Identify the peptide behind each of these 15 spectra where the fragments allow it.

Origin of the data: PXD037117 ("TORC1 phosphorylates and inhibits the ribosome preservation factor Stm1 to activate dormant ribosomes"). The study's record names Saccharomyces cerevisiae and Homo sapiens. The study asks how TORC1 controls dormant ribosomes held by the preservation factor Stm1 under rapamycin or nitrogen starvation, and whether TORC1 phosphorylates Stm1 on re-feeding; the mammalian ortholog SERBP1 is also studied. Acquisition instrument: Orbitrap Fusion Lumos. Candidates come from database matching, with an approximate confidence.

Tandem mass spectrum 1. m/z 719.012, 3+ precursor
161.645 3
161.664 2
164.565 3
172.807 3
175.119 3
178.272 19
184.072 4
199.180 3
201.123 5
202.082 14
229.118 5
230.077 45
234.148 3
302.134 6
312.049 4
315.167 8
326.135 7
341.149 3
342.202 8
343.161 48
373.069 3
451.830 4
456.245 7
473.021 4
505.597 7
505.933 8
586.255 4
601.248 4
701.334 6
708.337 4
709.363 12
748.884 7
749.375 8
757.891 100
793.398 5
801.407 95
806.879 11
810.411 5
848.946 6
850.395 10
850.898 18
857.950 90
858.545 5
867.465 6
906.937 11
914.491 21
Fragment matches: no assignments
Match: no confident match
Observed mass: 2154.014 Da

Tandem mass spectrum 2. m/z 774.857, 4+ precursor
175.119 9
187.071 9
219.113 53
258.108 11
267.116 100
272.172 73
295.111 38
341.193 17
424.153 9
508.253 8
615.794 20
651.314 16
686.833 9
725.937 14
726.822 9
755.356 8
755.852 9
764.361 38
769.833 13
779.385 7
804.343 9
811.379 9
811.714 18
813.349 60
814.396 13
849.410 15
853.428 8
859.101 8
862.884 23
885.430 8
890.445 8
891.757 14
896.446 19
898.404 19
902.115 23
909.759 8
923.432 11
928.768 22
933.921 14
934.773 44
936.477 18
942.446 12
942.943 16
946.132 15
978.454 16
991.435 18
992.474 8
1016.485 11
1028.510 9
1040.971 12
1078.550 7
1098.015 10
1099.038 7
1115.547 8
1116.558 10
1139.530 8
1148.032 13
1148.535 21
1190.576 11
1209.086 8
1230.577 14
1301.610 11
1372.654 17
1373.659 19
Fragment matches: y1+ at 175.119; y2+ at 272.172; y13++ at 769.833; y14++ at 813.349; y15++ at 862.884; y16++ at 898.404; y17++ at 933.921; y18++ at 991.435; y19++ at 1040.971; y21++ at 1148.032; y22+++ at 811.379; y25+++ at 891.757; y26+++ at 934.773; y27+++ at 978.454; b2+ at 295.111; b3+ at 424.153; b9+ at 1016.485; b10+ at 1115.547; b11+ at 1230.577; b11++ at 615.794; b12+ at 1301.610; b12++ at 651.314; b13+ at 1372.654; b13++ at 686.833; y3-H3PO4+ at 341.193; y9-H3PO4+ at 1028.510; y14-H2O++ at 804.343; y16-H3PO4++ at 849.410; y21-H3PO4++ at 1099.038; y21-NH3++ at 1139.530; b16-H2O++ at 814.396; a2+ at 267.116; int(EG) at 187.071; int(EGA) at 258.108; y22+++ 13C at 811.714; b10+ 13C at 1116.558; y21++ 13C at 1148.535; b13+ 13C at 1373.659
Match: YMEGAIHTLVDAAVSSSTHTENNTKS[Phospho]PR (high)
Theoretical neutral mass: 3095.4019 Da; Explained intensity: 67%; Observed mass: 3095.399 Da; Residues whose order the peaks leave open: G4-I6, T8-L9, S16-S26

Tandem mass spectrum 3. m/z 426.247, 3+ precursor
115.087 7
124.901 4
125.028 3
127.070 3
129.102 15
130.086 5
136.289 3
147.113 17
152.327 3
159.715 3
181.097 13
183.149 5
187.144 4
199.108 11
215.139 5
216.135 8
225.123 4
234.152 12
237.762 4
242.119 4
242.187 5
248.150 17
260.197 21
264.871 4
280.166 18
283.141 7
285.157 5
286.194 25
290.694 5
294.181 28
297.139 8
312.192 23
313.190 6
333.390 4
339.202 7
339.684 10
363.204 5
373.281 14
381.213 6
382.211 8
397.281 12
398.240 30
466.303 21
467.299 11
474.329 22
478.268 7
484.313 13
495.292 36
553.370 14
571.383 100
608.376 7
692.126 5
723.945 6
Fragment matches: y1+ at 147.113; y2+ at 260.197; y3+ at 373.281; y3++ at 187.144; y4+ at 474.329; y5+ at 571.383; y5++ at 286.194; b2+ at 216.135; b5++ at 297.139; y1-H2O+ at 129.102; y1-NH3+ at 130.086; y2-H2O+ at 242.187; y5-H2O+ at 553.370; b2-NH3+ at 199.108; b3-H3PO4+ at 285.157; b4-H3PO4+ at 398.240; b5-H3PO4+ at 495.292; b5-H3PO4++ at 248.150; b6-H3PO4+ at 608.376; int(TL) at 215.139; int(LPT-H2O) at 294.181; int(LPT) at 312.192; int(LPT) 13C at 313.190
Match: SKS[Phospho]LPLPTLLK (high) or S[Phospho]KSLPLPTLLK (very low)
Too few site-determining ions to place the modification firmly.
Theoretical neutral mass: 1275.7203 Da; Explained intensity: 66%; Observed mass: 1275.719 Da; Residues whose order the peaks leave open: S1-K2, S3-P5

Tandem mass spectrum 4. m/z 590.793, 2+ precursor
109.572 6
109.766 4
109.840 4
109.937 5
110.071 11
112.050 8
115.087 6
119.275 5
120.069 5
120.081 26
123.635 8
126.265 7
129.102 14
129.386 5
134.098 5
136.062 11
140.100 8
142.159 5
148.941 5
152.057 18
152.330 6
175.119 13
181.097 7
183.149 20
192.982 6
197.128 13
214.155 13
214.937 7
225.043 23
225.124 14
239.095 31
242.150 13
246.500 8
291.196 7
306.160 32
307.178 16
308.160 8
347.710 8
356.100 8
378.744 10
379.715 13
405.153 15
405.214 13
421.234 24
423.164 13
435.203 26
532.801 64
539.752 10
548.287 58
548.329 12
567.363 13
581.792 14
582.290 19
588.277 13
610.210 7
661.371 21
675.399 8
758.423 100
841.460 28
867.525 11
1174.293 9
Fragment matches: y1+ at 175.119; y2+ at 306.160; y3+ at 435.203; y4+ at 548.287; y5+ at 661.371; y6+ at 758.423; y6++ at 379.715; b2+ at 242.150; b3+ at 423.164; y7-H3PO4+ at 841.460; y7-H3PO4++ at 421.234; b2-NH3+ at 225.124; b3-H2O+ at 405.153; a2+ at 214.155; p-H2O++ at 581.792; p-H2O++ 13C at 582.290
Match: QLT[Phospho]PILEMR (very high)
Theoretical neutral mass: 1179.5723 Da; Explained intensity: 45%; Observed mass: 1179.571 Da; Residues whose order the peaks leave open: Q1-L2

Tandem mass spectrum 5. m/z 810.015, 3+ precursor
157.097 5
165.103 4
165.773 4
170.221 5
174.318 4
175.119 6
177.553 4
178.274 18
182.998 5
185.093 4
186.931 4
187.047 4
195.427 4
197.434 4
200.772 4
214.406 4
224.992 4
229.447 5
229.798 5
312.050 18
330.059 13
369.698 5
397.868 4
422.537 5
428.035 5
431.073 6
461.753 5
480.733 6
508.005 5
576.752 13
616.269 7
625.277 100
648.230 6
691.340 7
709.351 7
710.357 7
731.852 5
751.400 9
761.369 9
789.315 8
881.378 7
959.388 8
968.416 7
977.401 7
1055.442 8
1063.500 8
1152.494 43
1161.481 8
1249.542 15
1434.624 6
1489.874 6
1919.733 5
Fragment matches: no assignments
Match: not identified
Observed mass: 2427.023 Da

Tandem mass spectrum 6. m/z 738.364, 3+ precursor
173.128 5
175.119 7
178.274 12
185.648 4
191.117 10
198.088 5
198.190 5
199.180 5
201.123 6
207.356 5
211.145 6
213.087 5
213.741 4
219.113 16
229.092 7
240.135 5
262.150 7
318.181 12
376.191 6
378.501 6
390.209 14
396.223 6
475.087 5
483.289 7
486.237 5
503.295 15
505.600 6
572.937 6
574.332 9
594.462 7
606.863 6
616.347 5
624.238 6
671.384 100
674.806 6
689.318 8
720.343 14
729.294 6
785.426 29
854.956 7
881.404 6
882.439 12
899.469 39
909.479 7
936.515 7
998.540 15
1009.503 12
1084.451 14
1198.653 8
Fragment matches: y1+ at 175.119; y2+ at 262.150; y3+ at 390.209; y4+ at 503.295; y5+ at 574.332; y6+ at 671.384; y7+ at 785.426; y8+ at 899.469; y9+ at 998.540; y11+ at 1198.653; b2+ at 219.113; b3+ at 318.181; b6+ at 616.347; y8-NH3+ at 882.439; b5-NH3+ at 486.237; b10-H2O+ at 1084.451; a2+ at 191.117; int(SL-CO) at 173.128; int(SL) at 201.123; int(NN) at 229.092; int(NPAL) at 396.223
Match: FAVANLS[Phospho]TMSLVNNPALQSR (low) or FAVANLST[Phospho]MSLVNNPALQSR (very low) or FAVANLSTMS[Phospho]LVNNPALQSR (very low)
Too few site-determining ions to place the modification firmly.
Observed mass: 2212.070 Da

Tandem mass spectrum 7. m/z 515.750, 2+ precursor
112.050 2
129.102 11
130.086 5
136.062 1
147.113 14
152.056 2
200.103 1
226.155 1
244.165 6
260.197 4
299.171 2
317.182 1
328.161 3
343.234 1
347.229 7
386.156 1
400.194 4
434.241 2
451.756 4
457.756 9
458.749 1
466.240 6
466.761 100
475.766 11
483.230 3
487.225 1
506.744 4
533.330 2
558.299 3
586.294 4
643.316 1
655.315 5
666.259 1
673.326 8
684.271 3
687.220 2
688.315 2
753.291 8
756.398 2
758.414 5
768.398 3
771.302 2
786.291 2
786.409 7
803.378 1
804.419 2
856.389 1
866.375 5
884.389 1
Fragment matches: y1+ at 147.113; y2+ at 260.197; y3+ at 347.229; y5+ at 533.330; b6+ at 684.271; b7+ at 771.302; b7++ at 386.156; b8+ at 884.389; y1-H2O+ at 129.102; y1-NH3+ at 130.086; b4-H3PO4+ at 400.194; b5-H3PO4+ at 487.225; b6-H3PO4+ at 586.294; b6-H2O+ at 666.259; b7-H3PO4+ at 673.326; b7-H2O+ at 753.291; b8-H3PO4+ at 786.409; b8-H2O+ at 866.375; a8+ at 856.389; p-H3PO4++ at 466.761; p-H2O++ at 506.744
Match: RSSS[Phospho]SVSLK (low) or RS[Phospho]SSSVSLK (very low) or RSS[Phospho]SSVSLK (very low)
Too few site-determining ions to place the modification firmly.
Observed mass: 1029.485 Da

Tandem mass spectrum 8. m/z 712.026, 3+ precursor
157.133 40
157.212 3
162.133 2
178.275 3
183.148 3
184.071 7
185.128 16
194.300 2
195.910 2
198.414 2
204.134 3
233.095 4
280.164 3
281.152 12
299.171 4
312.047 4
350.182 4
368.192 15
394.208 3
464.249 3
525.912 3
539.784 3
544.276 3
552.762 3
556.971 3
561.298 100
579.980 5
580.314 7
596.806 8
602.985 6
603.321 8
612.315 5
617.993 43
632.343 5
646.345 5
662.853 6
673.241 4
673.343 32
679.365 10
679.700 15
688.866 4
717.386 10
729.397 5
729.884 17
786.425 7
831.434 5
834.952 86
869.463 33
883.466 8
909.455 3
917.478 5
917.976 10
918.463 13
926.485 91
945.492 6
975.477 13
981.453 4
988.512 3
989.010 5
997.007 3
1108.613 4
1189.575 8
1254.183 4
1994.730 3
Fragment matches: y4+ at 464.249; y5+ at 561.298; y5++ at 281.152; y7+ at 717.386; y8+ at 831.434; y9+ at 918.463; y12+ at 1189.575; y13++ at 673.343; y14++ at 729.884; y15++ at 786.425; y16++ at 834.952; y18++ at 975.477; b2+ at 185.128; b3+ at 299.171; b8+ at 945.492; y5-NH3+ at 544.276; y17-H3PO4++ at 869.463; y17-H2O++ at 909.455; y18-H3PO4++ at 926.485; b4-H3PO4+ at 368.192; b14-H3PO4++ at 688.866; a2+ at 157.133; p-H3PO4+++ at 679.365; p-H3PO4+++ 13C at 679.700
Match: AINS[Phospho]PIIRPSSSNGVPTTSR (very high)
Theoretical neutral mass: 2133.0579 Da; Explained intensity: 72%; Observed mass: 2133.056 Da; Residues whose order the peaks leave open: A1-I2, P9-S11, G14-V15, T17-R20

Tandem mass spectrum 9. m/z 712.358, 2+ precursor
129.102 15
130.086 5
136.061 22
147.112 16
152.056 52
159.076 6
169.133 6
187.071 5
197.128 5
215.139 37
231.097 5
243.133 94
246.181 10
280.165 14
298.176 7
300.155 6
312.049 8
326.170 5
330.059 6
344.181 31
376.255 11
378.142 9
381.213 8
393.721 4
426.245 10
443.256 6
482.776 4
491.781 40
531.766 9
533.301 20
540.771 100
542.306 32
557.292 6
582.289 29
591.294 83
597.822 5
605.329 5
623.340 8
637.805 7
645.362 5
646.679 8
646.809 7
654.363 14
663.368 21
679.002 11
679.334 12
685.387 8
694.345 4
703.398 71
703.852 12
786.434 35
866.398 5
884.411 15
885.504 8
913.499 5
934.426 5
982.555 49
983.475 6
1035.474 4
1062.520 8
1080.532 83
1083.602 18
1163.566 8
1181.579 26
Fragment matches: y1+ at 147.112; y3+ at 376.255; y6+ at 703.398; y7+ at 884.411; y8+ at 983.475; y9+ at 1080.532; y9++ at 540.771; y10+ at 1181.579; y10++ at 591.294; b2+ at 243.133; b3+ at 344.181; y1-H2O+ at 129.102; y1-NH3+ at 130.086; y6-H2O+ at 685.387; y7-H3PO4+ at 786.434; y7-H2O+ at 866.398; y7-H3PO4++ at 393.721; y8-H3PO4+ at 885.504; y8-H3PO4++ at 443.256; y9-H3PO4+ at 982.555; y9-H2O+ at 1062.520; y9-H3PO4++ at 491.781; y9-H2O++ at 531.766; y10-H3PO4+ at 1083.602; y10-H2O+ at 1163.566; y10-H3PO4++ at 542.306; y10-H2O++ at 582.289; y11-H2O++ at 646.809; b3-H2O+ at 326.170; b6-H3PO4+ at 623.340; a2+ at 215.139; p-H3PO4++ at 663.368; int(PV-CO) at 169.133; int(PV) at 197.128; int(ET) at 231.097; int(TPV-H2O) at 280.165; int(TPV) at 298.176; int(PVT[Phospho]) at 378.142; int(PTETK) at 557.292
Match: IETPVT[Phospho]PTETKK (very high)
Theoretical neutral mass: 1422.7007 Da; Explained intensity: 79%; Observed mass: 1422.701 Da; Residues whose order the peaks leave open: I1-E2, P7-E9, T10-K11

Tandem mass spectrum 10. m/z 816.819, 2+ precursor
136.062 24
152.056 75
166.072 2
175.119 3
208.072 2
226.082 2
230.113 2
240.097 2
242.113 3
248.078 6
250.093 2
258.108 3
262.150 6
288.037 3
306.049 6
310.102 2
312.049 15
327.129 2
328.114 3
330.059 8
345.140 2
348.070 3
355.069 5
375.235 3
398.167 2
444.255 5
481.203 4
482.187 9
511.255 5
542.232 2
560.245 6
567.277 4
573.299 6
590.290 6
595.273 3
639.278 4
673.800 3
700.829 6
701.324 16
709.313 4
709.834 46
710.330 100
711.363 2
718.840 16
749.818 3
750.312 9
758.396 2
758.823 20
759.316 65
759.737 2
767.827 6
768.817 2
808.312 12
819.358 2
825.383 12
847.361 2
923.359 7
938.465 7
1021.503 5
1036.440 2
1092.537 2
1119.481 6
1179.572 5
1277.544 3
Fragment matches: y1+ at 175.119; y2+ at 262.150; y3+ at 375.235; y4+ at 542.232; y7+ at 923.359; y8+ at 1036.440; b2+ at 258.108; b3+ at 345.140; y4-H3PO4+ at 444.255; y5-H3PO4+ at 573.299; y7-H3PO4+ at 825.383; y8-H3PO4+ at 938.465; y9-H3PO4+ at 1119.481; y9-H3PO4++ at 560.245; y11-H3PO4+ at 1277.544; y11-H3PO4++ at 639.278; b2-H2O+ at 240.097; b3-H2O+ at 327.129; b3-NH3+ at 328.114; b4-H2O+ at 398.167; a2+ at 230.113; p-H3PO4++ at 767.827
Match: QESAT[Phospho]LDHES[Phospho]ISR (very high)
Theoretical neutral mass: 1631.6230 Da; Explained intensity: 15%; Observed mass: 1631.623 Da; Residues whose order the peaks leave open: Q1-E2, A4-T5, D7-E9

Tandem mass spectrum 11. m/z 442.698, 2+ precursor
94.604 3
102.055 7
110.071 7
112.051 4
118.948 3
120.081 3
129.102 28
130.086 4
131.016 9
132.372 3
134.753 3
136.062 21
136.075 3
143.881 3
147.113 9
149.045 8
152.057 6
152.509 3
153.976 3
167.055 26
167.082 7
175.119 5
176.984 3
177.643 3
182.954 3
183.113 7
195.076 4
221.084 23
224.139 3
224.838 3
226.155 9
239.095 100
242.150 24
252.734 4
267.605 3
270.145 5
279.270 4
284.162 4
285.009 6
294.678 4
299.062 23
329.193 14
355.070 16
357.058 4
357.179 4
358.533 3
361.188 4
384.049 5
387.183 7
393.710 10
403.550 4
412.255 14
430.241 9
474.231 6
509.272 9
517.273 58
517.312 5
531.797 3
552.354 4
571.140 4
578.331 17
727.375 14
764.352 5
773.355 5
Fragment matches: y1+ at 175.119; y3+ at 329.193; y4+ at 430.241; y5+ at 517.273; b3-H3PO4+ at 270.145; b4-H3PO4+ at 357.179; p-H3PO4++ at 393.710
Match: S[Phospho]SISTPGR (low) or SS[Phospho]ISTPGR (low)
Too few site-determining ions to place the modification firmly.
Observed mass: 883.381 Da

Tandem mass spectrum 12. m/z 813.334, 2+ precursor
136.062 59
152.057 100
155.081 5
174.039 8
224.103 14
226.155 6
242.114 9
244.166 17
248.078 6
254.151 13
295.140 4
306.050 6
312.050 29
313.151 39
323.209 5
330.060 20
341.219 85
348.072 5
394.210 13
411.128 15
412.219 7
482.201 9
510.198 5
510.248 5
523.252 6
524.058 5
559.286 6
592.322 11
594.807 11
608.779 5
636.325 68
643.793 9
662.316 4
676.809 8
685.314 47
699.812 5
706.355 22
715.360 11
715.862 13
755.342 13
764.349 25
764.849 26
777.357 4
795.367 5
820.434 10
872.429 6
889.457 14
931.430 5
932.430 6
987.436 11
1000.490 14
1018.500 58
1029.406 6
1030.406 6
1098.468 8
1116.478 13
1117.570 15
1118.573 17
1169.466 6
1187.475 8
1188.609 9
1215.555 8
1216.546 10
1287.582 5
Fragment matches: y2+ at 244.166; y3+ at 341.219; y5+ at 592.322; y7+ at 820.434; y8+ at 987.436; y9+ at 1116.478; y10+ at 1215.555; y11++ at 643.793; b4+ at 411.128; b5+ at 510.198; y2-H2O+ at 226.155; y3-H2O+ at 323.209; y8-H3PO4+ at 889.457; y9-H3PO4+ at 1018.500; y9-H2O+ at 1098.468; y10-H3PO4+ at 1117.570; y10-H3PO4++ at 559.286; y11-H3PO4+ at 1188.609; y11-H3PO4++ at 594.807; y12-H3PO4++ at 685.314; b3-H3PO4+ at 242.114; b4-H3PO4+ at 313.151; b5-H3PO4+ at 412.219; b11-H3PO4+ at 1187.475; a5+ at 482.201; p-H3PO4++ at 764.349; p-H3PO4++ 13C at 764.849; y10-H3PO4+ 13C at 1118.573; y10+ 13C at 1216.546
Match: AST[Phospho]AVES[Phospho]LDNHPPK (moderate) or AS[Phospho]TAVES[Phospho]LDNHPPK (very low)
Too few site-determining ions to place the modification firmly.
Observed mass: 1624.653 Da

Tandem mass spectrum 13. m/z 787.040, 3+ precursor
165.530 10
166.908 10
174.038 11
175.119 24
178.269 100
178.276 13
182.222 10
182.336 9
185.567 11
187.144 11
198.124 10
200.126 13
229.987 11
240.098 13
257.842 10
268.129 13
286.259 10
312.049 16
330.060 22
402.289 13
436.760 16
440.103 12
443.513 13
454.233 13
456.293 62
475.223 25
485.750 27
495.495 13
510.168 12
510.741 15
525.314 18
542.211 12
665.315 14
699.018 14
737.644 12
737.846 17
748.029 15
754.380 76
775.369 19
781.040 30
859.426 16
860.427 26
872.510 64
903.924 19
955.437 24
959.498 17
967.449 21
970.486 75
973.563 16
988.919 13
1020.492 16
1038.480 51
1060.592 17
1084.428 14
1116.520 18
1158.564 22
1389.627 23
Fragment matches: no assignments
Match: not identified
Observed mass: 2358.098 Da

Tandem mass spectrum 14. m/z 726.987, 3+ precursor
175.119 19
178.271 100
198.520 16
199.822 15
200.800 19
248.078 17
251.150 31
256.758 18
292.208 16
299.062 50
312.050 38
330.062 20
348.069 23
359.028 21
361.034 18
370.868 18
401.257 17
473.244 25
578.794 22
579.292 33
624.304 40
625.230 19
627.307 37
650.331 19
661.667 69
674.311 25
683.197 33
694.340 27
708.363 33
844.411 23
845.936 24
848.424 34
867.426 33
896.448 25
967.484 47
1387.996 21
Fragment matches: no assignments
Match: none found
Observed mass: 2177.939 Da

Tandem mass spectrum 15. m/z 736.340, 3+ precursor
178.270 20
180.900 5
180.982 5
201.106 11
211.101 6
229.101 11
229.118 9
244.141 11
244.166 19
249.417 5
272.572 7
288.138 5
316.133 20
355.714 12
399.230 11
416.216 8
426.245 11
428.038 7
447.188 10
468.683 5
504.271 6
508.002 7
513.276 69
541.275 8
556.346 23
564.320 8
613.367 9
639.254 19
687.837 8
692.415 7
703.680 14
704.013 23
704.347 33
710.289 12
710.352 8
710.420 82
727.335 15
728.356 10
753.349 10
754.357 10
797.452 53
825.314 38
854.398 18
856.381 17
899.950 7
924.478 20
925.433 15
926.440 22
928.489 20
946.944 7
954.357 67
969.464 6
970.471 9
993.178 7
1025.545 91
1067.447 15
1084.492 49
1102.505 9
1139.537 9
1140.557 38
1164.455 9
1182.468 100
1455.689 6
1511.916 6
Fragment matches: y5+ at 556.346; y6+ at 613.367; y7+ at 710.420; y7++ at 355.714; y8+ at 797.452; y8++ at 399.230; y9+ at 928.489; y10+ at 1025.545; y10++ at 513.276; b2+ at 244.141; b5+ at 639.254; b6+ at 710.289; b7+ at 825.314; b8+ at 954.357; b9+ at 1067.447; b10+ at 1182.468; y7-H2O+ at 692.415; y10-H2O++ at 504.271; b4-H3PO4+ at 426.245; b5-H3PO4+ at 541.275; b7-H3PO4+ at 727.335; b8-H3PO4+ at 856.381; b9-H3PO4+ at 969.464; b10-H3PO4+ at 1084.492; b10-H2O+ at 1164.455; p-H3PO4+++ at 703.680; int(PM-CO) at 201.106; int(PM) at 229.101; int(ID) at 229.118; int(PMS) at 316.133; int(PGPPSK) at 564.320; p-H3PO4+++ 13C at 704.013; p-H3PO4+++ 13C2 at 704.347
Match: RSS[Phospho]IDADELDPMSPGPPSKK (moderate) or RS[Phospho]SIDADELDPMSPGPPSKK (very low)
Too few site-determining ions to place the modification firmly.
Observed mass: 2205.998 Da